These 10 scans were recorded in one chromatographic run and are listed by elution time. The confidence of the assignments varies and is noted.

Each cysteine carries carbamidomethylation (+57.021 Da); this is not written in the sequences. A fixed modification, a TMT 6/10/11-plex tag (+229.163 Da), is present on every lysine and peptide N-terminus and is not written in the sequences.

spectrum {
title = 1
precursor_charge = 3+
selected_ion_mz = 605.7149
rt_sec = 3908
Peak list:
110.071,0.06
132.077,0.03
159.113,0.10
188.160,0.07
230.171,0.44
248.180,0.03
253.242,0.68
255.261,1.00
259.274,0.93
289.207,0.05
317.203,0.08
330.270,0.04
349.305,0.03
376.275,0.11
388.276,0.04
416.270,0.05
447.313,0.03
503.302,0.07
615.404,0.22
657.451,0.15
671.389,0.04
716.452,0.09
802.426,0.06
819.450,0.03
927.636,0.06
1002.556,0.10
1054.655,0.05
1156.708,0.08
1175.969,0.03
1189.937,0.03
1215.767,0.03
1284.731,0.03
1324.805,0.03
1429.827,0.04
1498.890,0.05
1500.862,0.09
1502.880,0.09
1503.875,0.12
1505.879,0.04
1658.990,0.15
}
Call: SVSPAAKTPAAK (prob. 90%)
PTMs: only the fixed ones; Backbone bonds with an ion: 9 of 11; Taxon: Mytilus galloprovincialis; Residues the ladder does not order: A6-K7, P9-A10
Interpreted peaks: 376.275 y1 | 447.313 y2 | 615.404 y4 | 716.452 y5 | 1215.767 y8 | 317.203 b1 | 416.270 b2 | 503.302 b3 | 671.389 b5 | 289.207 a1 | 388.276 a2 | 230.171 intact tag

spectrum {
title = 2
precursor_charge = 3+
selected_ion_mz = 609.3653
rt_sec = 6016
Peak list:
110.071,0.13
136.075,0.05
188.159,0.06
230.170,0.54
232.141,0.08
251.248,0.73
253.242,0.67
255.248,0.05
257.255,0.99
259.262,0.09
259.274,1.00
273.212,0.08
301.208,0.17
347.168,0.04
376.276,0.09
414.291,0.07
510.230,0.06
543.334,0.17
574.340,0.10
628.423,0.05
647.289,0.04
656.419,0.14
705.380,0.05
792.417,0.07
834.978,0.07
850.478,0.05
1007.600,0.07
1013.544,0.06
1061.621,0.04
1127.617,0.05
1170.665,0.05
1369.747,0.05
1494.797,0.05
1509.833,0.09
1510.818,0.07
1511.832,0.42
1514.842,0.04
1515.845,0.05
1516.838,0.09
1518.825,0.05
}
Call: ALELYCNKK (prob. 90%)
PTMs: only the fixed ones; Backbone bonds with an ion: 6 of 8; Taxon: Mytilus galloprovincialis; Residues the ladder does not order: C6-K8
Interpreted peaks: 376.276 y1 | 1007.600 y4 | 1170.665 y5 | 301.208 b1 | 414.291 b2 | 543.334 b3 | 656.419 b4 | 273.212 a1 | 628.423 a4 | 136.075 immonium Y | 230.170 intact tag

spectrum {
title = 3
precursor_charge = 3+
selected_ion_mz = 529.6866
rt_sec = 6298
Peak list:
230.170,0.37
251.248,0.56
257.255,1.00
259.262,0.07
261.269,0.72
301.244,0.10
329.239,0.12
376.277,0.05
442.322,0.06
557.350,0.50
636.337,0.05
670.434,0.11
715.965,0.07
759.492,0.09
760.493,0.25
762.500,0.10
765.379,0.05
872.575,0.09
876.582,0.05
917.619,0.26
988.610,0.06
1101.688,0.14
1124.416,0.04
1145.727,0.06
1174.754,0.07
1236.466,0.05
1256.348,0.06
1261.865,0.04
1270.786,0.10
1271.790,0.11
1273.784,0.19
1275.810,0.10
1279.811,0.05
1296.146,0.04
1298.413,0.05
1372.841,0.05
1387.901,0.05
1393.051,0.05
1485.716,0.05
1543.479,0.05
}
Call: VIDIPSKK (prob. 98%)
PTMs: only the fixed ones; Backbone bonds with an ion: 5 of 7; Taxon: Mytilus galloprovincialis; Residues the ladder does not order: P5-K7
Interpreted peaks: 376.277 y1 | 917.619 y4 | 1145.727 y6 | 329.239 b1 | 442.322 b2 | 557.350 b3 | 670.434 b4 | 301.244 a1 | 230.170 intact tag

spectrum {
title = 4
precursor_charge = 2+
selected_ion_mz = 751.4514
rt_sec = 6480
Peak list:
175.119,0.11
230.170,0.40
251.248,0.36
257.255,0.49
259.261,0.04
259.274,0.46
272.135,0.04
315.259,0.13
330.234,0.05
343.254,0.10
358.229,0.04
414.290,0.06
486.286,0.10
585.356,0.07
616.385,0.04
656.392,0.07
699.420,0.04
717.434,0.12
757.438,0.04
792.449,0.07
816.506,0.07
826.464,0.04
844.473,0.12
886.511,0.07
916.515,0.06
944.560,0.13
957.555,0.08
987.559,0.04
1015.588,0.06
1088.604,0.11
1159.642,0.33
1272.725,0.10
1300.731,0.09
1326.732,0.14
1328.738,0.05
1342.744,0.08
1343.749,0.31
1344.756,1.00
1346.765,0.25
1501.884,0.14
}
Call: IATTTVQIGVNR (prob. 99%)
PTMs: only the fixed ones; Backbone bonds with an ion: 8 of 11; Taxon: Mytilus galloprovincialis; Residues the ladder does not order: I8-N11
Interpreted peaks: 175.119 y1 | 886.511 y8 | 987.559 y9 | 1088.604 y10 | 1159.642 y11 | 343.254 b1 | 414.290 b2 | 616.385 b4 | 717.434 b5 | 816.506 b6 | 944.560 b7 | 272.135 y2-NH3 | 699.420 b5-H2O | 315.259 a1 | 1501.884 prec | 230.170 intact tag
Likely interfering peptide: GAQVATSLLQQR, 2+, precursor 750.94. Ions: 358.229 b2 | 486.286 b3 | 585.356 b4 | 656.392 b5 | 757.438 b6 | 844.473 b7 | 916.515 y8 | 957.555 b8 | 1015.588 y9

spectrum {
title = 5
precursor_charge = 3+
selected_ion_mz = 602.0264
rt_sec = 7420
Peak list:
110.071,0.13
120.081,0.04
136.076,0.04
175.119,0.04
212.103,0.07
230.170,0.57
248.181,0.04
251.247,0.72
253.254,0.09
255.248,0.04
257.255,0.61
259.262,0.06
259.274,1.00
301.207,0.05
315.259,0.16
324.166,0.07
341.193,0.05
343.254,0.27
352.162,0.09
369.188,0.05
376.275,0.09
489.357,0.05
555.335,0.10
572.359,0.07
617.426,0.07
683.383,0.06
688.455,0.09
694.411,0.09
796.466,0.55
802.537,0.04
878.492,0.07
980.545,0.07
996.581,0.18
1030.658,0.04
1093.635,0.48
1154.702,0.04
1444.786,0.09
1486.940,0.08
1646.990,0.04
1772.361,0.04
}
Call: IPDRPSIPSRPNLL (prob. 90%)
PTMs: only the fixed ones; Backbone bonds with an ion: 5 of 13; Taxon: Mytilus galloprovincialis; Residues the ladder does not order: P2-D3, S6-I7, P8-L14
Interpreted peaks: 796.466 y7 | 996.581 y9 | 1093.635 y10 | 343.254 b1 | 555.335 b3 | 1444.786 y13-NH3 | 694.411 b4-NH3 | 878.492 b6-NH3 | 315.259 a1 | 341.193 internal RPS | 369.188 internal PDR | 230.170 intact tag

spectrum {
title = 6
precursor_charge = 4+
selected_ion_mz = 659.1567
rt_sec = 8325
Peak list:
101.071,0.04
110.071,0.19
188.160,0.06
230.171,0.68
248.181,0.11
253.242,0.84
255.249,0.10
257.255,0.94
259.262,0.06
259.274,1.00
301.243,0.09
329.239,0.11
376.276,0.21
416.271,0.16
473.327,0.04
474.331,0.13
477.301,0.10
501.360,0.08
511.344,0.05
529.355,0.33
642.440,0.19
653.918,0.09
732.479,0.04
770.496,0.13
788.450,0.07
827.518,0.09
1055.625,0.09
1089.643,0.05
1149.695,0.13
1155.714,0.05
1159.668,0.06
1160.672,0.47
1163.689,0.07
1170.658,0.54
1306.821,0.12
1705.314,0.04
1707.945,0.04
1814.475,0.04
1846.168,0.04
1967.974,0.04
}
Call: VSLIQGIDDPKEFKK (prob. 99%)
PTMs: only the fixed ones; Backbone bonds with an ion: 9 of 14; Taxon: Mytilus galloprovincialis; Residues the ladder does not order: I7-D8, P10-K14
Interpreted peaks: 376.276 y1 | 732.479 y6^2 | 329.239 b1 | 416.271 b2 | 529.355 b3 | 642.440 b4 | 770.496 b5 | 827.518 b6 | 1055.625 b8 | 1170.658 b9 | 511.344 b3-H2O | 301.243 a1 | 501.360 a3 | 101.071 immonium Q | 230.171 intact tag

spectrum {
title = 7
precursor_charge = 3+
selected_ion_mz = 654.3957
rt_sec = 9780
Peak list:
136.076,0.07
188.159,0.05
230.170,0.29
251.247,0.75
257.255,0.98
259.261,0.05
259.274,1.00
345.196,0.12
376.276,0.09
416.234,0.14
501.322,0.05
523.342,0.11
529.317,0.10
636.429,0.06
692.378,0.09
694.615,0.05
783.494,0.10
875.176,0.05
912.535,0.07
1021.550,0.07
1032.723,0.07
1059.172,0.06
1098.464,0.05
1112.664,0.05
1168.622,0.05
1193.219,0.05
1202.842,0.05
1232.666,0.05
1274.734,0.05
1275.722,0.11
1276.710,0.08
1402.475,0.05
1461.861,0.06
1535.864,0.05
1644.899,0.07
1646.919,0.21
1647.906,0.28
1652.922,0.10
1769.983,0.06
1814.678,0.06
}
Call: DAIYKEFLFK (prob. 99%)
PTMs: only the fixed ones; Backbone bonds with an ion: 9 of 9; Taxon: Mytilus galloprovincialis; Residues the ladder does not order: none
Interpreted peaks: 376.276 y1 | 523.342 y2 | 636.429 y3 | 783.494 y4 | 912.535 y5 | 345.196 b1 | 416.234 b2 | 529.317 b3 | 692.378 b4 | 501.322 a3 | 136.076 immonium Y | 230.170 intact tag

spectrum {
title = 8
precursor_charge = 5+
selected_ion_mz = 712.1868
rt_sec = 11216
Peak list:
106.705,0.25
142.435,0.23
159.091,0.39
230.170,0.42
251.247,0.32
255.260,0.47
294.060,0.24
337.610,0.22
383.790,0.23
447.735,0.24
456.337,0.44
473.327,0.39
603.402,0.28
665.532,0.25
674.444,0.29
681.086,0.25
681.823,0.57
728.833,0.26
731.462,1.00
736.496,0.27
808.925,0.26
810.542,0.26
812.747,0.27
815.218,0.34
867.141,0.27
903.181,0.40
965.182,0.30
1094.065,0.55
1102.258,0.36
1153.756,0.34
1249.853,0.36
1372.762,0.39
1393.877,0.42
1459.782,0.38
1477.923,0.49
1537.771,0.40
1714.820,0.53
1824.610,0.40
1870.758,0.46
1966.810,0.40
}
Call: LLFAGAGQEFEDDRLTGDSWAAFKPK (prob. 60%)
Interpreted peaks: 473.327 y2 | 456.337 b2 | 603.402 b3 | 674.444 b4 | 731.462 b5 | 159.091 immonium W | 230.170 intact tag

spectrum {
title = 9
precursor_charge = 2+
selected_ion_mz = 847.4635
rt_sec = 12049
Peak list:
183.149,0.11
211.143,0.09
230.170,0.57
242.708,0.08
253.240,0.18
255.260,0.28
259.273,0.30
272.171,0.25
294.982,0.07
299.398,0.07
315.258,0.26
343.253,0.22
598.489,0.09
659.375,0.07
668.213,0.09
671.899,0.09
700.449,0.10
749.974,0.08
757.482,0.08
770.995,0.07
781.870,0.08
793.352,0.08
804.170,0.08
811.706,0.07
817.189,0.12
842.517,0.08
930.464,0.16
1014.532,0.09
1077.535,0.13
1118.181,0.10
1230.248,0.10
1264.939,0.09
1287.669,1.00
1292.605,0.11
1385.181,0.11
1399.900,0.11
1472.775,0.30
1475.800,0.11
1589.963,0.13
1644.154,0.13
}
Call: LPLFGLM(+15.99)FEEPR (prob. 90%)
PTMs: oxidation on M7; Backbone bonds with an ion: 4 of 11; Residues the ladder does not order: P2-F4, L6-E10, P11-R12
Interpreted peaks: 272.171 y2 | 343.253 b1 | 700.449 b4 | 757.482 b5 | 930.464 y8-CH4SO | 1077.535 y9-CH4SO | 1287.669 y11-CH4SO | 315.258 a1 | 230.170 intact tag

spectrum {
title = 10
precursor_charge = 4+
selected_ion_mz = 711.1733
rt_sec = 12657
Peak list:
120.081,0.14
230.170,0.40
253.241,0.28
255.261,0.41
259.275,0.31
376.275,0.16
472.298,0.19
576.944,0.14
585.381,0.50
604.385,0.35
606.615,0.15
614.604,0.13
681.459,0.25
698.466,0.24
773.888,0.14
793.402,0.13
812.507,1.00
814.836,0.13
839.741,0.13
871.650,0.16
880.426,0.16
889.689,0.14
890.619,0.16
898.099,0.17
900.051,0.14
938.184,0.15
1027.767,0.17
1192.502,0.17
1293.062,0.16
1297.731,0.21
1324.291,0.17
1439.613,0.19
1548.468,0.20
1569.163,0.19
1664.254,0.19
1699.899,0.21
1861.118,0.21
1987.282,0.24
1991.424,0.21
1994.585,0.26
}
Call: IELLNPLGDKSPIQNFLDK (prob. 90%)
PTMs: only the fixed ones; Backbone bonds with an ion: 6 of 18; Taxon: Mytilus galloprovincialis; Residues the ladder does not order: I1-E2, P6-F16, L17-D18
Interpreted peaks: 376.275 y1 | 604.385 y3 | 472.298 b2 | 585.381 b3 | 698.466 b4 | 812.507 b5 | 120.081 immonium F | 230.170 intact tag

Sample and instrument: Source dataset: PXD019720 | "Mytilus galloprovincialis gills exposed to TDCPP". The sample derives from Mytilus galloprovincialis. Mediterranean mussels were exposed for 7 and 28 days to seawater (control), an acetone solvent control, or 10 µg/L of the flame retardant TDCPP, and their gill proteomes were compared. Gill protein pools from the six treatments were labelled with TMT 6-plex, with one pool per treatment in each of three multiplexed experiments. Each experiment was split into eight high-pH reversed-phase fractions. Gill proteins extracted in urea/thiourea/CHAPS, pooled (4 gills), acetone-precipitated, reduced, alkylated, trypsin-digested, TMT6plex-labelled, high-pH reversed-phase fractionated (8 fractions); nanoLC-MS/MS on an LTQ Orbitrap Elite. Experimental condition: run type: fraction series; material: gills; mixed conditions: control, solvent control (acetone) and TDCPP 10 µg/L at 7 and 28 days; extract: high pH reversed-phase peptide fraction; fraction: fraction 7. The digestion used trypsin. Recorded on LTQ Orbitrap Elite.